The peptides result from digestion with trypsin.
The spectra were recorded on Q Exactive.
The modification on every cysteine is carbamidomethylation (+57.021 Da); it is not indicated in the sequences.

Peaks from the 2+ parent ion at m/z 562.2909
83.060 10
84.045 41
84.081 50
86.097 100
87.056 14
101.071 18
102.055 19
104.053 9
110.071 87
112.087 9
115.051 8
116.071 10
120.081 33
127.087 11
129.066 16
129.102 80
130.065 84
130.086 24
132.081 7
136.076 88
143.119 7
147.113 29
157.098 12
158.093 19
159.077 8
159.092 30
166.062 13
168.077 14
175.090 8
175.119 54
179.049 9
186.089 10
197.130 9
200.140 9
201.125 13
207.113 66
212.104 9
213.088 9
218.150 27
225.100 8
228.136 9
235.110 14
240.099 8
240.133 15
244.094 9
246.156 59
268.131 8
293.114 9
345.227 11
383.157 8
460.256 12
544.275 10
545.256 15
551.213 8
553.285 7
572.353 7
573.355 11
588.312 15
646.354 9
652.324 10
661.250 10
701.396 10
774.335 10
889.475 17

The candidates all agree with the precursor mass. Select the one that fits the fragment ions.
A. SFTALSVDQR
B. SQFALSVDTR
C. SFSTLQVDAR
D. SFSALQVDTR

The answer is C, SFSTLQVDAR. Looking at matched b and y ions, we get 3 for A, 1 for B, 7 for C and 3 for D.

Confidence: 99%
Assignments: 84.045 -> imm(Q-NH3), 86.097 -> imm(L/I), 101.071 -> imm(Q), 112.087 -> imm(R-NH3), 120.081 -> imm(F), 158.093 -> y1-NH3, 175.119 -> y1, 207.113 -> a2, 235.110 -> b2, 246.156 -> y2, 460.256 -> y4, 553.285 -> precursor-H2O(2+), 588.312 -> y5, 701.396 -> y6, 889.475 -> y8